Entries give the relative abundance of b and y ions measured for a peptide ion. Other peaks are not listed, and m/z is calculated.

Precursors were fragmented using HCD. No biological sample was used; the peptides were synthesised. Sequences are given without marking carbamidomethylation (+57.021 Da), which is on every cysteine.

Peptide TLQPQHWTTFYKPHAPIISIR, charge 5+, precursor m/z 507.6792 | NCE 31
• 175.119 20 = y1
• 215.139 29 = b2
• 244.663 1 = y4++
• 288.203 9 = y2
• 343.198 8 = b3
• 349.732 48 = y6++
• 375.235 88 = y3
• 385.250 1 = y7++
• 453.780 5 = y8++
• 488.319 100 = y4
• 502.306 20 = y9++
• 566.353 5 = y10++
• 601.403 32 = y5
• 647.885 6 = y11++
• 656.360 5 = y16+++
• 698.456 71 = y6
• 705.368 2 = b6
• 721.419 7 = y12++
• 731.397 8 = y18+++
• 769.493 14 = y7
• 771.943 12 = y13++
• 822.467 8 = y14++
• 906.552 4 = y8
• 915.507 4 = y15++
• 918.963 2 = b15++
• 984.036 1 = y16++
• 1003.605 28 = y9

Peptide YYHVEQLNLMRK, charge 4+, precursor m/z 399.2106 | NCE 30
• 147.113 40 = y1
• 274.173 19 = y4++
• 303.214 24 = y2
• 331.194 17 = y5++
• 387.736 7 = y6++
• 410.685 4 = b6++
• 423.236 32 = y10+++
• 434.254 100 = y3
• 451.766 6 = y7++
• 464.193 38 = b3
• 477.591 26 = y11+++
• 516.287 17 = y8++
• 547.338 89 = y4
• 563.261 5 = b4
• 565.821 27 = y9++
• 634.351 18 = y10++
• 661.381 100 = y5
• 692.304 14 = b5
• 774.465 24 = y6
• 820.362 15 = b6
• 902.524 7 = y7

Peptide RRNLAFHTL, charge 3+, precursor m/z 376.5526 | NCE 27
• 132.102 9 = y1
• 157.108 3 = b2++
• 214.130 3 = b3++
• 233.150 24 = y2
• 270.672 1 = b4++
• 306.190 11 = b5++
• 313.210 1 = b2
• 370.208 2 = y3
• 379.725 72 = b6++
• 427.252 2 = b3
• 448.254 100 = b7++
• 498.778 5 = b8++
• 517.277 2 = y4
• 588.314 2 = y5
• 611.374 3 = b5
• 758.442 14 = b6

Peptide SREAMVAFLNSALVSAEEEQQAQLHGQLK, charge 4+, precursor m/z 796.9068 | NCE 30
• 147.113 6 = y1
• 244.140 1 = b2
• 260.197 8 = y2
• 337.668 2 = b6++
• 373.183 14 = b3
• 373.187 14 = b7++
• 388.255 2 = y3
• 412.243 1 = y7++
• 444.220 6 = b4
• 445.277 30 = y4
• 446.721 25 = b8++
• 503.263 14 = b9++
• 560.284 6 = b10++
• 575.261 11 = b5
• 575.820 2 = y10++
• 582.336 22 = y5
• 603.800 29 = b11++
• 639.319 7 = b12++
• 640.341 8 = y11++
• 660.345 3 = y18+++
• 674.329 27 = b6
• 689.355 2 = y19+++
• 695.420 11 = y6
• 695.861 7 = b13++
• 704.863 6 = y12++
• 745.366 75 = b7
• 769.384 20 = y13++
• 788.911 3 = b15++
• 804.902 31 = y14++
• 823.478 12 = y7
• 848.418 100 = y15++
• 888.951 4 = b17++
• 892.435 83 = b8
• 894.516 16 = y8
• 897.953 85 = y16++
• 954.495 52 = y17++
• 990.013 26 = y18++
• 1005.519 28 = b9
• 1022.574 11 = y9
• 1033.529 24 = y19++
• 1090.551 29 = y20++
• 1119.562 5 = b10
• 1147.093 7 = y21++
• 1150.633 6 = y10
• 1206.594 2 = b11
• 1220.627 3 = y22++
• 1277.631 10 = b12
• 1279.675 8 = y11
• 1390.715 4 = b13
• 1408.718 5 = y12
• 1537.760 3 = y13
• 1608.798 2 = y14
• 1695.830 4 = y15

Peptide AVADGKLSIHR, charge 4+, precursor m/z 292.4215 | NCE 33
• 156.593 4 = y2++
• 171.113 11 = b2
• 175.119 66 = y1
• 213.135 1 = y3++
• 256.651 2 = y4++
• 270.836 2 = y7+++
• 312.178 33 = y2
• 377.240 2 = y6++
• 405.751 6 = y7++
• 425.262 18 = y3
• 463.264 2 = y8++
• 498.783 2 = y9++
• 512.294 100 = y4
• 625.378 92 = y5
• 753.473 3 = y6
• 810.494 5 = y7
• 925.521 2 = y8

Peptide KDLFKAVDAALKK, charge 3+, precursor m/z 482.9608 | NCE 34
• 147.113 100 = y1
• 230.168 2 = y4++
• 244.129 26 = b2
• 265.687 9 = y5++
• 275.208 56 = y2
• 316.692 3 = b5++
• 323.200 7 = y6++
• 352.211 18 = b6++
• 357.213 14 = b3
• 372.734 14 = y7++
• 388.292 19 = y3
• 401.745 12 = b7++
• 408.253 11 = y8++
• 459.258 15 = b8++
• 459.329 21 = y4
• 472.300 20 = y9++
• 494.777 4 = b9++
• 504.282 23 = b4
• 530.295 3 = b10++
• 530.366 37 = y5
• 545.835 16 = y10++
• 586.837 2 = b11++
• 602.377 16 = y11++
• 632.377 15 = b5
• 645.393 63 = y6
• 650.885 6 = b12++
• 659.890 63 = y12++
• 703.414 11 = b6
• 744.461 25 = y7
• 802.482 3 = b7
• 815.499 34 = y8
• 917.509 3 = b8
• 943.594 8 = y9
• 988.546 2 = b9
• 1059.583 10 = b10
• 1090.662 3 = y10
• 1172.667 8 = b11

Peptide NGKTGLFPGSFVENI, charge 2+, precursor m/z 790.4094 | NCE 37
• 132.102 23 = y1
• 246.145 39 = y2
• 300.167 12 = b3
• 375.187 5 = y3
• 401.214 13 = b4
• 458.236 13 = b5
• 571.320 37 = b6
• 718.388 100 = b7
• 862.430 15 = y8
• 872.462 4 = b9
• 959.495 27 = b10
• 1106.563 17 = b11

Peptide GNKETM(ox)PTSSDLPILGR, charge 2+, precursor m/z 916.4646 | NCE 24
• 175.119 6 = y1
• 232.140 15 = y2
• 300.167 8 = b3
• 345.224 9 = y3
• 429.209 22 = b4
• 458.309 1 = y4
• 530.257 14 = b5
• 555.361 35 = y5
• 668.445 44 = y6
• 677.292 49 = b6
• 687.814 1 = b13++
• 774.345 1 = b7
• 783.472 5 = y7
• 830.932 18 = y15++
• 870.504 9 = y8
• 887.954 3 = y16++
• 957.536 11 = y9
• 962.425 4 = b9
• 1049.457 2 = b10
• 1058.584 5 = y10
• 1155.637 100 = y11
• 1164.484 19 = b11
• 1277.568 10 = b12
• 1302.672 14 = y12
• 1403.720 19 = y13
• 1487.705 2 = b14
• 1532.762 8 = y14
• 1600.789 5 = b15
• 1657.810 2 = b16

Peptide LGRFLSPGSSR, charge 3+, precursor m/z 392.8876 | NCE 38
• 171.113 2 = b2
• 175.119 32 = y1
• 252.132 30 = y5++
• 262.151 6 = y2
• 327.214 28 = b3
• 337.703 1 = b6++
• 349.183 18 = y3
• 406.204 100 = y4
• 458.256 1 = b9++
• 474.282 18 = b4
• 503.257 73 = y5
• 532.286 7 = y10++
• 587.366 11 = b5
• 590.289 10 = y6
• 674.398 7 = b6
• 703.373 1 = y7
• 850.442 1 = y8